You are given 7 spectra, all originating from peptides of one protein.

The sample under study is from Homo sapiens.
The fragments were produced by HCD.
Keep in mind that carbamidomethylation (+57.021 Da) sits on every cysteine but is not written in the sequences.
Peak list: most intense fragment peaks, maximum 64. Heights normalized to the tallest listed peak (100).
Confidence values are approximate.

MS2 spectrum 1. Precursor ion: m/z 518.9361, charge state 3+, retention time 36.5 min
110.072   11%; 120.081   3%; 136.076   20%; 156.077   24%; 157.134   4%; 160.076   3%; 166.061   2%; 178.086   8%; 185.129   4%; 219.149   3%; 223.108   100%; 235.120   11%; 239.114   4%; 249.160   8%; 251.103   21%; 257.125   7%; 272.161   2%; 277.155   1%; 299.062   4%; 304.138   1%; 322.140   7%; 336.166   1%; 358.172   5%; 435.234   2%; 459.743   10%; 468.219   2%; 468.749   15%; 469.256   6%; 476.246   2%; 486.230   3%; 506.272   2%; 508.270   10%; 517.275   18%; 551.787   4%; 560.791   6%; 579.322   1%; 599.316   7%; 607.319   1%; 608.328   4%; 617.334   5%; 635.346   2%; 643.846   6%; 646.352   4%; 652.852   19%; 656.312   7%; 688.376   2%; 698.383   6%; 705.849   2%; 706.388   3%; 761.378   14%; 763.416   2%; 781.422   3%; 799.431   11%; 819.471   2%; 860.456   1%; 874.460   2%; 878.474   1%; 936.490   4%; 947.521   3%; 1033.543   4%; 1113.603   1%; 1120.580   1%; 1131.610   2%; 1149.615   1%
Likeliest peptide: SYALSPHTVIQTTH
Estimated confidence: secure, 99%
What each peak is: 110.072 [imm(H)]; 136.076 [imm(Y)]; 156.077 [y1]; 157.134 [internal AL-CO]; 185.129 [internal AL]; 223.108 [a2]; 235.120 [internal PH]; 239.114 [y2-H2O]; 251.103 [b2]; 257.125 [y2]; 272.161 [internal ALS]; 322.140 [b3]; 336.166 [internal PHT]; 358.172 [y3]; 435.234 [internal LSPH]; 459.743 [y8-H2O++]; 468.219 [y4-H2O]; 468.749 [y8++]; 486.230 [y4]; 508.270 [y9-H2O++]; 517.275 [y9++]; 551.787 [y10-H2O++]; 560.791 [y10++]; 599.316 [y5]; 608.328 [y11-H2O++]; 617.334 [y11++]; 643.846 [y12-H2O++]; 652.852 [y12++]; 698.383 [y6]; 781.422 [y7-H2O]; 799.431 [y7]; 936.490 [y8]; 1033.543 [y9]; 1120.580 [y10]

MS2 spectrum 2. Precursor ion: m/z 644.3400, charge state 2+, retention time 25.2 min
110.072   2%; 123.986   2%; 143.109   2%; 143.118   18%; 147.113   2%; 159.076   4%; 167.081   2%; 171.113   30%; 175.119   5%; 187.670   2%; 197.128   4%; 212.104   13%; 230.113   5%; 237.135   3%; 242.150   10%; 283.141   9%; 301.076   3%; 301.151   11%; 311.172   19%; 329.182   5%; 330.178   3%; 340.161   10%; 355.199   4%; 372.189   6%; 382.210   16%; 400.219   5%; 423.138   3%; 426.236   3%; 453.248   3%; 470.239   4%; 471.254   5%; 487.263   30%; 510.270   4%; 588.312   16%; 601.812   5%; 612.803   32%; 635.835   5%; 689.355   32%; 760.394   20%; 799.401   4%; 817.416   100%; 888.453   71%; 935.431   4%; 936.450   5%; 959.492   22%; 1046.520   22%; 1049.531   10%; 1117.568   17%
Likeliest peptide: AVASAAGATTPSQR
Estimated confidence: secure, 99%
What each peak is: 143.118 [a2]; 159.076 [internal AS]; 171.113 [b2]; 175.119 [y1]; 212.104 [internal ASA-H2O]; 230.113 [internal ASA]; 242.150 [b3]; 301.151 [internal ASAA]; 311.172 [b4-H2O]; 329.182 [b4]; 372.189 [y7-NH3++]; 382.210 [b5-H2O]; 400.219 [b5]; 453.248 [b6-H2O]; 470.239 [y4-NH3]; 471.254 [b6]; 487.263 [y4]; 510.270 [b7-H2O]; 588.312 [y5]; 689.355 [y6]; 760.394 [y7]; 799.401 [y8-H2O]; 817.416 [y8]; 888.453 [y9]; 959.492 [y10]; 1046.520 [y11]; 1117.568 [y12]

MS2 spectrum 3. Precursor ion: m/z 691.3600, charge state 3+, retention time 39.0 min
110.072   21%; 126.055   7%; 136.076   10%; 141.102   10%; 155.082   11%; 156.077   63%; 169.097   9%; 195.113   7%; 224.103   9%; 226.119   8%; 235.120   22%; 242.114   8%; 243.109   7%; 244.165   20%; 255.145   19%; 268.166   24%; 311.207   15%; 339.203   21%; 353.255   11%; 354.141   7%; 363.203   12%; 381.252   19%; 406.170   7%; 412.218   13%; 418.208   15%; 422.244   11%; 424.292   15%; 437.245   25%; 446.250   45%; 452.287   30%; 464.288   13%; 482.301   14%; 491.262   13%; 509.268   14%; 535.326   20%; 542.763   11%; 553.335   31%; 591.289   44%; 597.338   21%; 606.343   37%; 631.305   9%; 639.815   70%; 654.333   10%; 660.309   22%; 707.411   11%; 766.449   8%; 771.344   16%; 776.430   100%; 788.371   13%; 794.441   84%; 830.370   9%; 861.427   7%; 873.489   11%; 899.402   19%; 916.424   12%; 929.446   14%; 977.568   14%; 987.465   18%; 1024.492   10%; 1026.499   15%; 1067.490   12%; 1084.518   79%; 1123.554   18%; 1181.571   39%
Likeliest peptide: APGLITPGSPPPAQQNQYVH
Estimated confidence: secure, 99%
What each peak is: 110.072 [imm(H)]; 136.076 [imm(Y)]; 141.102 [a2]; 155.082 [internal PG]; 156.077 [y1]; 169.097 [b2]; 195.113 [internal PP]; 224.103 [internal PGS-H2O]; 226.119 [b3]; 242.114 [internal PGS]; 243.109 [internal QN]; 255.145 [y2]; 268.166 [internal PGL]; 311.207 [a4]; 339.203 [b4]; 363.203 [internal PPPA]; 381.252 [internal PGLI]; 406.170 [internal NQY]; 418.208 [y3]; 424.292 [a5]; 452.287 [b5]; 482.301 [internal PGLIT]; 491.262 [internal PPPAQ]; 535.326 [b6-H2O]; 542.763 [y9++]; 553.335 [b6]; 591.289 [y10++]; 631.305 [y11-NH3++]; 639.815 [y11++]; 660.309 [y5]; 707.411 [b8]; 766.449 [a9]; 771.344 [y6-NH3]; 776.430 [b9-H2O]; 788.371 [y6]; 794.441 [b9]; 873.489 [b10-H2O]; 899.402 [y7-NH3]; 916.424 [y7]; 987.465 [y8]; 1067.490 [y9-NH3]; 1084.518 [y9]; 1181.571 [y10]

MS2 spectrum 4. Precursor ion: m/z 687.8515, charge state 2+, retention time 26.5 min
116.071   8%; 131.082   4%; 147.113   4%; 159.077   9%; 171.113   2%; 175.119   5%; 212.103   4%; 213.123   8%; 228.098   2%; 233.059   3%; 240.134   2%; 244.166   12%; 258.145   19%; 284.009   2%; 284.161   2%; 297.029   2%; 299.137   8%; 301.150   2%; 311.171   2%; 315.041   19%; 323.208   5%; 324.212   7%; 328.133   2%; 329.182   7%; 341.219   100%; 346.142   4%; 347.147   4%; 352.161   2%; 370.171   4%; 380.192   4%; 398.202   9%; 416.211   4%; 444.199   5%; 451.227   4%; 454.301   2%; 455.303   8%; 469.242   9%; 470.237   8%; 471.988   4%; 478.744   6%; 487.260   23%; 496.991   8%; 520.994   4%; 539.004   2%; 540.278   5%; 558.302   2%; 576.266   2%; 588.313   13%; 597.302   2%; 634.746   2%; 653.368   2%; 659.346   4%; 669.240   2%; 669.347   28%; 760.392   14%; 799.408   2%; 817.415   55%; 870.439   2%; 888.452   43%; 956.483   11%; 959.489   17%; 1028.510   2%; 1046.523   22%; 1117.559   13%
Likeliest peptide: SAVASAAGATTPSQR
Estimated confidence: secure, 98%
What each peak is: 131.082 [a2]; 159.077 [b2]; 171.113 [internal AV]; 175.119 [y1]; 240.134 [b3-H2O]; 258.145 [b3]; 301.150 [internal ASAA]; 311.171 [b4-H2O]; 329.182 [b4]; 398.202 [b5-H2O]; 416.211 [b5]; 469.242 [b6-H2O]; 470.237 [y4-NH3]; 540.278 [b7-H2O]; 588.313 [y5]; 597.302 [b8-H2O]; 760.392 [y7]; 799.408 [y8-H2O]; 817.415 [y8]; 870.439 [b11-H2O]; 959.489 [y10]; 1028.510 [y11-H2O]; 1046.523 [y11]; 1117.559 [y12]

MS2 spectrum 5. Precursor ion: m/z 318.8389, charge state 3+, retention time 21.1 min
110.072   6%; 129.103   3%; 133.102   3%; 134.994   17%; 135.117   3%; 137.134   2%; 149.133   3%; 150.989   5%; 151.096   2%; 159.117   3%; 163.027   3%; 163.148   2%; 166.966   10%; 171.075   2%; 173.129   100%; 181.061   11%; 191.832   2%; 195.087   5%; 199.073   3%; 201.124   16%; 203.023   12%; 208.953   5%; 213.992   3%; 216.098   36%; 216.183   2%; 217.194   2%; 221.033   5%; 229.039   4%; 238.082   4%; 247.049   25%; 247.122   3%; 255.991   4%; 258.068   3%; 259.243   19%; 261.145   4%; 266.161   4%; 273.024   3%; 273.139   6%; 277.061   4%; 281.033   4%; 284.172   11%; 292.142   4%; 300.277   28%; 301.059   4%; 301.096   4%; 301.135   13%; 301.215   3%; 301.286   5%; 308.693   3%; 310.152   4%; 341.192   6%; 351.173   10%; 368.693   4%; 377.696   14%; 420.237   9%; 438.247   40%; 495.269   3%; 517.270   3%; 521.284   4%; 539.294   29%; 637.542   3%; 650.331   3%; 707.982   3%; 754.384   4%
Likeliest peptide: SLSQTPGHK
Estimated confidence: secure, 99%
What each peak is: 110.072 [imm(H)]; 129.103 [y1-H2O]; 173.129 [a2]; 195.087 [internal GH]; 201.124 [b2]; 216.098 [internal SQ]; 261.145 [y5-H2O++]; 266.161 [y2-H2O]; 284.172 [y2]; 292.142 [internal PGH]; 341.192 [y3]; 368.693 [y7-H2O++]; 377.696 [y7++]; 420.237 [y4-H2O]; 438.247 [y4]; 521.284 [y5-H2O]; 539.294 [y5]; 650.331 [y6-NH3]; 754.384 [y7]

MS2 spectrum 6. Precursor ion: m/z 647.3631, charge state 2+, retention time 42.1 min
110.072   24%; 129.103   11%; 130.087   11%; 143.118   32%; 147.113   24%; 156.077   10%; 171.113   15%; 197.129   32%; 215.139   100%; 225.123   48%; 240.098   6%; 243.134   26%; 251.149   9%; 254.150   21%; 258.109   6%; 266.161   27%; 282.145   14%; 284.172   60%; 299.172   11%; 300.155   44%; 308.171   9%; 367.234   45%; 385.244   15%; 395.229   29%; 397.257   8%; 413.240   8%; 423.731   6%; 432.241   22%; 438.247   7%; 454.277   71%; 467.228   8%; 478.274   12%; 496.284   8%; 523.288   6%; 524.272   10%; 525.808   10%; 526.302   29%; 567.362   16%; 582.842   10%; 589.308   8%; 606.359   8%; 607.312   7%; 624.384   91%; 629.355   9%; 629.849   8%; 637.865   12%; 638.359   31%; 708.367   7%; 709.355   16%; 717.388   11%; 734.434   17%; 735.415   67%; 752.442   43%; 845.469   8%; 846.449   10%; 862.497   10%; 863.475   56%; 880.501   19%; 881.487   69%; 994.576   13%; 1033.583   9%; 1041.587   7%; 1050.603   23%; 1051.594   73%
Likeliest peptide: ELGLQ(deam)QGIGLHK
Estimated confidence: secure, 98%
What each peak is: 110.072 [imm(H)]; 129.103 [y1-H2O]; 130.087 [y1-NH3]; 143.118 [internal LG-CO]; 147.113 [y1]; 171.113 [internal LG]; 215.139 [a2]; 225.123 [b2-H2O]; 243.134 [b2]; 251.149 [internal LH]; 258.109 [internal Q(deam)Q]; 266.161 [y2-H2O]; 282.145 [b3-H2O]; 284.172 [y2]; 299.172 [internal QGI]; 300.155 [b3]; 308.171 [internal GLH]; 385.244 [a4]; 395.229 [b4-H2O]; 397.257 [y3]; 413.240 [b4]; 454.277 [y4]; 524.272 [b5-H2O]; 526.302 [y10++]; 567.362 [y5]; 582.842 [y11++]; 624.384 [y6]; 638.359 [prec-H2O++]; 709.355 [b7-H2O]; 735.415 [y7-NH3]; 752.442 [y7]; 881.487 [y8]; 994.576 [y9]; 1051.594 [y10]

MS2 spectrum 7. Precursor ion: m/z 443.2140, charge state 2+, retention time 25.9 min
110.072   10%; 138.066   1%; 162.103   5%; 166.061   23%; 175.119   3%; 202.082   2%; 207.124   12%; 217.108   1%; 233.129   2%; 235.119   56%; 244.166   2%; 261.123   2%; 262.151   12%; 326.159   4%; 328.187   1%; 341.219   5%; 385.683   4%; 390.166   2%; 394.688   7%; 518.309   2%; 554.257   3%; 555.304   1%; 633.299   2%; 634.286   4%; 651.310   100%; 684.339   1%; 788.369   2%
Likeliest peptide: PHPYESR
Estimated confidence: secure, 99%
What each peak is: 110.072 [imm(H)]; 175.119 [y1]; 207.124 [a2]; 217.108 [b2-H2O]; 233.129 [internal PY-CO]; 235.119 [b2]; 261.123 [internal PY]; 262.151 [y2]; 326.159 [y5++]; 385.683 [y6-H2O++]; 390.166 [internal PYE]; 394.688 [y6++]; 554.257 [y4]; 633.299 [y5-H2O]; 634.286 [y5-NH3]; 651.310 [y5]; 788.369 [y6]

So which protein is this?
Ataxin-1 (ATXN1, P54253).

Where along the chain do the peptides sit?
ELGLQQGIGLHK (68-79), SAVASAAGATTPSQR (157-171), AVASAAGATTPSQR (158-171), SLSQTPGHK (186-194), APGLITPGSPPPAQQNQYVH (230-249), PHPYESR (353-359), SYALSPHTVIQTTH (425-438).

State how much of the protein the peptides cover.
The covered part amounts to 77 of 815 residues (9%).